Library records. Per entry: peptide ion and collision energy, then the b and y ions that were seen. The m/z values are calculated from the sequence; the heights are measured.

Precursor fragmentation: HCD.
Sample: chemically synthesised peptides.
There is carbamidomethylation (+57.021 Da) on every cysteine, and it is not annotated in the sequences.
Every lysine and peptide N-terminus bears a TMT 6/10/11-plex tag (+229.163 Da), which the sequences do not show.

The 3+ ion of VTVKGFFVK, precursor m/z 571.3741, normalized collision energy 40
329.239=73 b1
376.276=100 y1
430.286=52 b2
443.810=25 b4 2+
472.321=20 b5 2+
475.344=45 y2
529.355=35 b3
545.855=45 b6 2+
592.384=32 y6 2+
619.389=53 b7 2+
622.413=45 y3
641.918=21 y7 2+
668.923=24 b8 2+
692.442=72 y8 2+
769.481=33 y4
826.502=76 y5
886.613=4 b4
943.634=3 b5
1090.703=7 b6
1183.760=12 y6
1237.771=7 b7
1383.876=6 y8

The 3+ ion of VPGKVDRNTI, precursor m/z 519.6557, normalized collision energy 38
132.102=4 y1
233.150=5 y2
329.239=63 b1
420.789=16 b4 2+
470.323=15 b5 2+
483.313=1 b3
503.294=23 y4
527.837=39 b6 2+
537.827=2 y7 2+
566.338=3 y8 2+
614.864=100 y9 2+
618.321=2 y5
717.389=1 y6
1228.721=2 y9

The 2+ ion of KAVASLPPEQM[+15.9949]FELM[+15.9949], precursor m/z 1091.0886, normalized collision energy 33
166.053=21 y1
279.137=26 y2
408.180=2 y3
555.248=5 y4
563.373=12 b7 2+
587.428=17 b1
658.465=13 b2
676.421=10 b9 2+
702.284=2 y5
740.450=21 b10 2+
757.534=23 b3
813.968=14 b11 2+
828.571=26 b4
830.342=1 y6
915.603=63 b5
952.024=11 b13 2+
1028.687=100 b6
1056.438=2 y8
1125.740=3 b7
1153.490=12 y9
1351.835=5 b9
1479.894=3 b10

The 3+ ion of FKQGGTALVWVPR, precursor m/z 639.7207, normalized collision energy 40
175.119=27 y1
272.172=42 y2
367.752=9 b2 2+
371.240=9 y3
377.239=12 b1
431.781=8 b3 2+
460.292=5 b4 2+
488.803=8 b5 2+
539.326=33 b6 2+
557.319=19 y4
574.845=86 b7 2+
631.387=100 b8 2+
656.388=14 y5
680.921=45 b9 2+
734.497=2 b2
769.472=9 y6
770.962=11 y12 2+
773.961=4 b10 2+
823.495=2 b11 2+
840.509=10 y7
862.555=1 b3
872.022=6 b12 2+
941.557=4 y8
976.598=1 b5
998.578=7 y9
1055.600=20 y10
1077.646=4 b6
1148.683=5 b7
1183.658=14 y11
1261.767=7 b8
1360.835=4 b9

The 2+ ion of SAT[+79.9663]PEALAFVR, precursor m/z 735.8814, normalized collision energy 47
175.119=100 y1
274.187=16 y2
317.202=79 b1
388.239=43 b2
403.232=6 y7 2+
421.256=12 y3
492.293=14 y4
569.253=5 b3
605.377=8 y5
676.414=34 y6
795.349=4 b5
805.457=5 y7
866.386=3 b6
902.509=38 y8

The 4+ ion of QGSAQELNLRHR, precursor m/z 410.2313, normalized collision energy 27
175.119=18 y1
291.185=2 y4 2+
312.178=5 y2
348.207=8 y5 2+
355.869=2 y8 3+
358.229=12 b1
404.749=38 y6 2+
415.250=28 b2
469.270=98 y7 2+
502.282=44 b3
533.299=100 y8 2+
568.818=39 y9 2+
573.319=22 b4
612.334=2 y10 2+
640.845=1 y11 2+
701.378=3 b5

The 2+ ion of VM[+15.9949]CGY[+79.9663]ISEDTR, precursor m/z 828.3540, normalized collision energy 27
175.119=8 y1
276.167=100 y2
329.239=12 b1
391.194=6 y3
476.274=4 b2
520.236=2 y4
607.268=1 y5
636.305=2 b3
664.238=1 y10 2+
936.356=2 b5
1020.403=2 y8
1049.440=3 b6
1180.434=2 y9
1265.515=3 b8
1327.469=3 y10
1380.541=33 b9
1481.589=1 b10

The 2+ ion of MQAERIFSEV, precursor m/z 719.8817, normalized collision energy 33
247.129=5 y2
334.161=11 y3
361.211=40 b1
423.229=41 b5 2+
479.771=10 b6 2+
481.229=6 y4
489.269=27 b2
553.305=20 b7 2+
560.306=16 b3
596.821=17 b8 2+
661.342=100 b9 2+
689.349=24 b4
750.414=21 y6
950.494=13 y8
1078.553=30 y9

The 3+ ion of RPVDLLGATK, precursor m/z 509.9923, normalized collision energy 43
193.639=3 b1 2+
242.166=1 b2 2+
291.700=7 b3 2+
349.213=100 b4 2+
376.276=17 y1
386.271=5 b1
405.755=5 b5 2+
462.297=1 b6 2+
477.323=14 y2
483.324=1 b2
490.808=2 b7 2+
526.327=1 b8 2+
548.361=5 y3
582.393=4 b3
605.382=22 y4
697.419=8 b4
718.466=6 y5
810.503=1 b5
831.550=19 y6